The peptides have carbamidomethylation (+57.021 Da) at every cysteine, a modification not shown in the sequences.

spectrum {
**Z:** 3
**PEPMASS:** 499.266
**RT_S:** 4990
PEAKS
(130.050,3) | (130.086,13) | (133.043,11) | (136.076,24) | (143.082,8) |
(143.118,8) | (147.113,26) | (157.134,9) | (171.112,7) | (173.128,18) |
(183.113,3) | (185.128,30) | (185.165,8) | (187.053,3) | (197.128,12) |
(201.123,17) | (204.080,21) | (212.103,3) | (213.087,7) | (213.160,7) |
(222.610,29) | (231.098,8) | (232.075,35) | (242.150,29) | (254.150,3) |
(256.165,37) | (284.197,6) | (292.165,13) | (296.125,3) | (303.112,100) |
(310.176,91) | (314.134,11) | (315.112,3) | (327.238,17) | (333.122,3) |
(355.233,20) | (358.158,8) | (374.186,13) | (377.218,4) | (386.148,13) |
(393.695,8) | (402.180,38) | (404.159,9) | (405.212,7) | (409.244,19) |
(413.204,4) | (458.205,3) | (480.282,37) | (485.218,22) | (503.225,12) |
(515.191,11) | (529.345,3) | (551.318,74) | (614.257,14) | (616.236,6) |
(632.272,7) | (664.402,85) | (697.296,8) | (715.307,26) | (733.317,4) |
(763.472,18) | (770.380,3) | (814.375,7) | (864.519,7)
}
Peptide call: CAAVTETVLAAVYK (confidence 99%)
Mods: only the fixed ones; Formula: C66H110N16O21S; Calculated monoisotopic mass: 1494.7752 Da; From protein: Fructose-bisphosphate aldolase (KK1_006127, A0A151U2K0); Residues: 197-210; Protein's organism: Cajanus cajan; Measured neutral mass: 1494.776 Da; Order not fixed by the main ion series: C1-A2
Fragment assignments: y1 = 147.113; y2 = 310.176; y3 = 409.244; y4 = 480.282; y5 = 551.318; y6 = 664.402; y7 = 763.472; y8 = 864.519; b2 = 232.075; b3 = 303.112; b4 = 402.180; b5 = 503.225; b6 = 632.272; b7 = 733.317; y1-NH3 = 130.086; y2-H2O = 292.165; b5-H2O = 485.218; b6-H2O = 614.257; b7-H2O = 715.307; b8-H2O = 814.375; a1 = 133.043; a2 = 204.080; a4 = 374.186; internal AA = 143.082; internal AV-CO = 143.118; internal LA-CO = 157.134; internal AV = 171.112; internal VT-CO = 173.128; internal VT-H2O = 183.113; internal LA = 185.128; internal VL-CO = 185.165; internal VT = 201.123; internal TE-H2O = 213.087; internal VL = 213.160; internal TE = 231.098; internal AAV = 242.150; internal LAA = 256.165; internal VLA = 284.197; internal VLAA = 355.233; internal AAVY = 405.212; immonium Y = 136.076

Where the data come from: The sample was sourced from Cajanus cajan. Sample conditions: material: leaf. The digesting enzyme was trypsin. The mass spectrometer used for acquisition was Q Exactive HF.